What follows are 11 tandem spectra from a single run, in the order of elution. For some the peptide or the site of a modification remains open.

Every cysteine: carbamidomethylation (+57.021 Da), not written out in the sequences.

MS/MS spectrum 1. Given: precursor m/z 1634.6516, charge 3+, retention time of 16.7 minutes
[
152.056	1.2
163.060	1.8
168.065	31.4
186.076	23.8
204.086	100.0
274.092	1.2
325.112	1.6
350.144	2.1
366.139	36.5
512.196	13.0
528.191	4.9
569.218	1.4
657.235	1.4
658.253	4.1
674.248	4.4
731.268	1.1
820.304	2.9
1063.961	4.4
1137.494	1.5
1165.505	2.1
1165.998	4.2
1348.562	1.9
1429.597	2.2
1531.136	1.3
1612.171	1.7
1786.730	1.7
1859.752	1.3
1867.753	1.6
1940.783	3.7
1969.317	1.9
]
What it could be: unidentified

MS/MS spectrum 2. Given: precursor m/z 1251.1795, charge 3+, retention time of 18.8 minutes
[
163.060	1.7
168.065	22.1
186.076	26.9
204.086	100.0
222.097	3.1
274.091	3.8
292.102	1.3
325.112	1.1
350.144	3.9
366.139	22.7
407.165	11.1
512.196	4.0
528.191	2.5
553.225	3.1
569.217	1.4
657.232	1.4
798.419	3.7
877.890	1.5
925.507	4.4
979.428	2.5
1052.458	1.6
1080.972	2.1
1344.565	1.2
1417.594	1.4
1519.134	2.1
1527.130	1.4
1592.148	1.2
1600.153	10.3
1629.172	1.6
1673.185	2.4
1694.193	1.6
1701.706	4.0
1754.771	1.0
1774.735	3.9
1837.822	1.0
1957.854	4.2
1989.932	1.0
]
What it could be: unknown

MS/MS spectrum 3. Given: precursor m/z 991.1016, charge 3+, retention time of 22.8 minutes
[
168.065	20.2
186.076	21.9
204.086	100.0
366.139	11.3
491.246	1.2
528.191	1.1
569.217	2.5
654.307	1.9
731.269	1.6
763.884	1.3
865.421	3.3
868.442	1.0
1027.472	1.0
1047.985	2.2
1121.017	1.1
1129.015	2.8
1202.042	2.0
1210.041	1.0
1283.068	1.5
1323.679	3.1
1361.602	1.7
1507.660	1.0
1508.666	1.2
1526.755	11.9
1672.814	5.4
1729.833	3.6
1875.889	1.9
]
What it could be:
1) IVN[Glycan:HexNAc5Hex3Fuc1]ETLYENTK 0.90
Matched intensity: 91%
Matched peaks: y4+ (491.246), y5+ (654.307), y7+ (868.442), oxonium HexNAc-2H2O (168.065), oxonium HexNAc-H2O (186.076), oxonium HexNAc (204.086), oxonium HexHexNAc (366.139), oxonium Hex2HexNAc (528.191), Y1++ (763.884), Y2++ (865.421), Y4++ (1027.472), Y0+ (1323.679), Y1+ (1526.755), Y1+Fuc+ (1672.814), Y2+ (1729.833), Y2+Fuc+ (1875.889)

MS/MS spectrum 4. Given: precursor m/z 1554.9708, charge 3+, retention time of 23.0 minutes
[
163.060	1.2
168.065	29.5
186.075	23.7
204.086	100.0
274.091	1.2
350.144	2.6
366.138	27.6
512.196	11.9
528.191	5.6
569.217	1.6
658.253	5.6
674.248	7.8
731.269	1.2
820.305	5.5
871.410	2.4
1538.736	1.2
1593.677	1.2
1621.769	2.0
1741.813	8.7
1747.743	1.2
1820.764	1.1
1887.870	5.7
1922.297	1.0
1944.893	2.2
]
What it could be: not identified

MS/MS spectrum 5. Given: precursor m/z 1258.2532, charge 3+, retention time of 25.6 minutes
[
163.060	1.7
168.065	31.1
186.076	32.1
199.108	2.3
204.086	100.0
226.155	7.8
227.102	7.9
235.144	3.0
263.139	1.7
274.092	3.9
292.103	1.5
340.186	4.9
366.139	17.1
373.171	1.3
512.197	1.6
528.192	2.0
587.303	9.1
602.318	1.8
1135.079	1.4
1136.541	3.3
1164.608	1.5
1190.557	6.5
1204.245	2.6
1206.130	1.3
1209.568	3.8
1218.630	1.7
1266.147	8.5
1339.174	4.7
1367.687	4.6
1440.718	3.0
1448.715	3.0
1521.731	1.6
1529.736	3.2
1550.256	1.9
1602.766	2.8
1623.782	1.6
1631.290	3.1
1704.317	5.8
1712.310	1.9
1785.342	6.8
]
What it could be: no confident match

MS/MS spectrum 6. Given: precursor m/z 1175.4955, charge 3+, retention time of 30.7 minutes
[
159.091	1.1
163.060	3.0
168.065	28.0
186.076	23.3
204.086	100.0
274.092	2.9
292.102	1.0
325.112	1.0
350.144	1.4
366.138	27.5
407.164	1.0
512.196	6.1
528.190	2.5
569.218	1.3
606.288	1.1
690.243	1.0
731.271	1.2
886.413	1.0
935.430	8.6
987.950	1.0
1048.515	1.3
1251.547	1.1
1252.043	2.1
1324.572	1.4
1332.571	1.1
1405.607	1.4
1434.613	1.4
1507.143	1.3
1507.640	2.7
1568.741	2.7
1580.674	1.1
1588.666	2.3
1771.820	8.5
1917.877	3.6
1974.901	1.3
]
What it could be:
1) AFNSTLPTMAQMEK plus an N-glycan near 1956 Da; its composition is open 0.90
Matched peaks: y5+ (606.288), y8+ (935.430), y9+ (1048.515), b13-NH3+ (1405.607), oxonium HexNAc-2H2O (168.065), oxonium HexNAc-H2O (186.076), oxonium HexNAc (204.086), oxonium HexHexNAc (366.138), oxonium HexHexNAcFuc (512.196), oxonium Hex2HexNAc (528.190), Y1++ (886.413), Y2++ (987.950), Y0+ (1568.741), Y1+ (1771.820), Y1+Fuc+ (1917.877), Y2+ (1974.901)

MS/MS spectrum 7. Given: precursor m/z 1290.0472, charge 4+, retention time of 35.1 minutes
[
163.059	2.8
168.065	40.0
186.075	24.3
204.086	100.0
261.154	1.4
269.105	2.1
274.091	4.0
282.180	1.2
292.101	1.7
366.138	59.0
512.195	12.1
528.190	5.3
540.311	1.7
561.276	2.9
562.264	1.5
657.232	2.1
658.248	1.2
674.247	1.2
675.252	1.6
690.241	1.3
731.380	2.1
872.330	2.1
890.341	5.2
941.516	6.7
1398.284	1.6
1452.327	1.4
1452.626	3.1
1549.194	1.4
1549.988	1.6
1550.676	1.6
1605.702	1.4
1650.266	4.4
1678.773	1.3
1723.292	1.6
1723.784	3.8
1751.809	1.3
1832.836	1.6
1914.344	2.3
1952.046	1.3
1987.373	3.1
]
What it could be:
1) MHYDQSQPPYYN[Glycan:HexNAc4Hex5Fuc1NeuAc1]VTAM[Oxidation]NVPIAVWNGGK as its M+1 isotope 0.90
Matched intensity: 90%
Matched peaks: y3+ (261.154), y5+ (561.276), y7+ (731.380), y9+ (941.516), b2+ (269.105), b5+ (675.252), b7+ (890.341), b7-H2O+ (872.330), oxonium HexNAc-2H2O (168.065), oxonium HexNAc-H2O (186.075), oxonium HexNAc (204.086), oxonium NeuAc-H2O (274.091), oxonium NeuAc (292.101), oxonium HexHexNAc (366.138), oxonium HexHexNAcFuc (512.195), oxonium Hex2HexNAc (528.190), oxonium HexHexNAcNeuAc (657.232), Y1++ (1650.266), Y1+Fuc++ (1723.292), internal PIA (282.180), Y1+Fuc++ M+1 (1723.784)

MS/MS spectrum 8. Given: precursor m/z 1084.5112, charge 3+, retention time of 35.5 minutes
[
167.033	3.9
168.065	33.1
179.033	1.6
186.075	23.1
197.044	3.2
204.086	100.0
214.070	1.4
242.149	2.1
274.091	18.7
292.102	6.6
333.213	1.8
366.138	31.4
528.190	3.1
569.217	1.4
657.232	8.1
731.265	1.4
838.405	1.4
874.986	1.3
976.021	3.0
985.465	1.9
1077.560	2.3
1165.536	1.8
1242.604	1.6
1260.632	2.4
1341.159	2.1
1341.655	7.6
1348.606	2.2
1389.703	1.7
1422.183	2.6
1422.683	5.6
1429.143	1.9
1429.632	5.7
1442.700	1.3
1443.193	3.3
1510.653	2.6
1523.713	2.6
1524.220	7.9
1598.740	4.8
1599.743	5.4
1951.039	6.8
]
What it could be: unknown

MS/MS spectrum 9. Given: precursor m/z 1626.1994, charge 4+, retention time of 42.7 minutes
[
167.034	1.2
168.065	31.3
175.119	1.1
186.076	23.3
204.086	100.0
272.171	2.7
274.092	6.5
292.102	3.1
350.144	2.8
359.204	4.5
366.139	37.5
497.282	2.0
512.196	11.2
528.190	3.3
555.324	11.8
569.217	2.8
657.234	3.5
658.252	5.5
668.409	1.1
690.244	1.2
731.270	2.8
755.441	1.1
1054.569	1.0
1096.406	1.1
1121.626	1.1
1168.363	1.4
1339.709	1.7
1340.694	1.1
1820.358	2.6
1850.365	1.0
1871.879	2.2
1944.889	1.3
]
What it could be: none found

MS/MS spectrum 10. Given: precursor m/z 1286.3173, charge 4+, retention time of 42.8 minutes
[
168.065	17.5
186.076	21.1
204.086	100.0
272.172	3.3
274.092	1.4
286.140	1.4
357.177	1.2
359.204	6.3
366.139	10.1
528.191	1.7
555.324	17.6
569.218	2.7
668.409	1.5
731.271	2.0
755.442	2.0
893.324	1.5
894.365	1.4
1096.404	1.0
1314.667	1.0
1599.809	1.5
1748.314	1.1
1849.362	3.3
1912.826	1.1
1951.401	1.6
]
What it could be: unknown

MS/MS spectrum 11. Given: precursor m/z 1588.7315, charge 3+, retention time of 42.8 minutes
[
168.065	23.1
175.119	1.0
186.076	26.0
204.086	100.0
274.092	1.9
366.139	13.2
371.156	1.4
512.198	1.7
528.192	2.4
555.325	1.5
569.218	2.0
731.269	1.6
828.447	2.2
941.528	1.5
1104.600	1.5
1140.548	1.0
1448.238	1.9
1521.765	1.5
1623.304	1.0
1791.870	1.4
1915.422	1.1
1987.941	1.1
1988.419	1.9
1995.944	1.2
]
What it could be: unassigned

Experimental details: Enzyme used for proteolysis: trypsin. Fragmentation technique: HCD.